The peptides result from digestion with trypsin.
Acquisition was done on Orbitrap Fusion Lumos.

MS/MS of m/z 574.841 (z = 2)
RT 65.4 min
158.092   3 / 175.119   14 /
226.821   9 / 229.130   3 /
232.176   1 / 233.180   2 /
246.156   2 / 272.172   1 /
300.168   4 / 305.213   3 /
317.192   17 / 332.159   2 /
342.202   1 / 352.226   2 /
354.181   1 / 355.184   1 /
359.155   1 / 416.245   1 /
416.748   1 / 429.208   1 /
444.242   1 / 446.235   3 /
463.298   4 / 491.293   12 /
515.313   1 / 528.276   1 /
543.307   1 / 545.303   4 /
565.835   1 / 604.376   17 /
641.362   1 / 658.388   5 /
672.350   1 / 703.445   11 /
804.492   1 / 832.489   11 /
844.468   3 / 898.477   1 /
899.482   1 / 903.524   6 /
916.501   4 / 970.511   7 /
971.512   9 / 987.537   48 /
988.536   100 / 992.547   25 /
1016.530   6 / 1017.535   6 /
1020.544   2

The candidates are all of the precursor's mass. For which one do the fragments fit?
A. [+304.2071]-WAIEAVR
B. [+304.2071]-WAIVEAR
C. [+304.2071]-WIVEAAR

Option C, [+304.2071]-WIVEAAR.

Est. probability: 99%
Fragment matches: 158.092 y1-NH3 | 175.119 y1 | 229.130 y2-NH3 | 246.156 y2 | 300.168 y3-NH3 | 305.213 tag ion | 317.192 y3 | 342.202 int(IVE) | 429.208 y4-NH3 | 446.235 y4 | 463.298 a1 | 491.293 b1 | 528.276 y5-NH3 | 545.303 y5 | 565.835 precursor-H2O++ | 604.376 b2 | 641.362 y6-NH3 | 658.388 y6 | 703.445 b3 | 804.492 a4 | 832.489 b4 | 903.524 b5